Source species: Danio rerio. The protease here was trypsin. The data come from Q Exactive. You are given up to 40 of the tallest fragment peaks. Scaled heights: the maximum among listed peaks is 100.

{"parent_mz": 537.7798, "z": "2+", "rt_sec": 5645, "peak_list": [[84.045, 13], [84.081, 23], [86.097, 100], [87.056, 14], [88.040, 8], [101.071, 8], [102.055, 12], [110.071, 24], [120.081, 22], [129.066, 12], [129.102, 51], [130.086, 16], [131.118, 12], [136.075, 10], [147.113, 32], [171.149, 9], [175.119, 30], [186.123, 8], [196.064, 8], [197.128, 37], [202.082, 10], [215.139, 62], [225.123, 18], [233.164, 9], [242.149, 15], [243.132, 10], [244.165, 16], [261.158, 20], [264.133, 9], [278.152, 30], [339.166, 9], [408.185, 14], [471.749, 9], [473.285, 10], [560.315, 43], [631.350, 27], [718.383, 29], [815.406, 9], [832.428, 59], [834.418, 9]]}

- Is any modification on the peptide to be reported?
  No, none to report.

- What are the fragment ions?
  - 84.045: immonium E-H2O
- 86.097: immonium L/I
- 87.056: immonium N
- 102.055: a(1)
- 175.119: y(1)
- 202.082: int. NS
- 215.139: a(2)
- 225.123: b(2)-H2O
- 243.132: b(2)
- 339.166: b(3)-H2O
- 473.285: y(4)
- 560.315: y(5)
- 631.350: y(6)
- 718.383: y(7)
- 815.406: y(8)-NH3
- 832.428: y(8)

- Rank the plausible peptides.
  EINSASNALR
Assignment confidence: 99%

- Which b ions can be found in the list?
  b2.

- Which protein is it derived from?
  U1 small nuclear ribonucleoprotein A (snrpa, Q6P2T1), residues 61 to 70.

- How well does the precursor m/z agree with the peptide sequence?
  The mass error is -1.4 ppm, as the calculated m/z is 537.7805.

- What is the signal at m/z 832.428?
  The m/z 832.428 peak is y(8), meaning the last 8 residues (NSASNALR), charge 1+.